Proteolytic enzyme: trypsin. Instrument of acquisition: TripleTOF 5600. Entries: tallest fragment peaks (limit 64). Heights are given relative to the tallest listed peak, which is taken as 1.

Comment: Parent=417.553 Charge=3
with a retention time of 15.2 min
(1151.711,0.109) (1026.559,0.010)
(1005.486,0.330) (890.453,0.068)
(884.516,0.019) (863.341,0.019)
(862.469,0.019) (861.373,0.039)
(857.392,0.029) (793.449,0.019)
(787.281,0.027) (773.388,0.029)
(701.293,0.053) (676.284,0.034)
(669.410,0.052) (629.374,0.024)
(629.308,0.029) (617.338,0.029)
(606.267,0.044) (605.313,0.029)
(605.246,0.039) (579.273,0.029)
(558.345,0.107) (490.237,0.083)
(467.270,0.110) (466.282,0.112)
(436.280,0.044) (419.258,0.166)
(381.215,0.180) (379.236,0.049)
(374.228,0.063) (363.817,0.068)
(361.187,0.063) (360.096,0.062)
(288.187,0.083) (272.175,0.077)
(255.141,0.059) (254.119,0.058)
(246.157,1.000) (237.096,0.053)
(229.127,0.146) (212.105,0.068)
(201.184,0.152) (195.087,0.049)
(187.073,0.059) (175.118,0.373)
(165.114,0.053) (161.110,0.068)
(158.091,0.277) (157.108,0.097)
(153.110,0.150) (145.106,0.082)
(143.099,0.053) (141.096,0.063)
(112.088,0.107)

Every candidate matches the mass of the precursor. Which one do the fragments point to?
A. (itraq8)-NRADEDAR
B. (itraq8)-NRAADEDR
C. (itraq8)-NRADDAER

Answer: A, (itraq8)-NRADEDAR. Matching b and y ions: 10 for A, 5 for B and 6 for C.

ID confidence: high, 99%
Fragment ions:
| m/z | ion |
|---|---|
| 112.088 | imm(R-NH3) |
| 157.108 | y1-H2O |
| 158.091 | y1-NH3 |
| 175.118 | y1 |
| 187.073 | int(AD) |
| 229.127 | y2-NH3 |
| 246.157 | y2 |
| 288.187 | b2++ |
| 361.187 | y3 |
| 381.215 | b4++ |
| 419.258 | b1 |
| 605.246 | y5 |
| 629.374 | b3-NH3 |
| 676.284 | y6 |
| 862.469 | a5 |
| 890.453 | b5 |
| 1005.486 | b6 |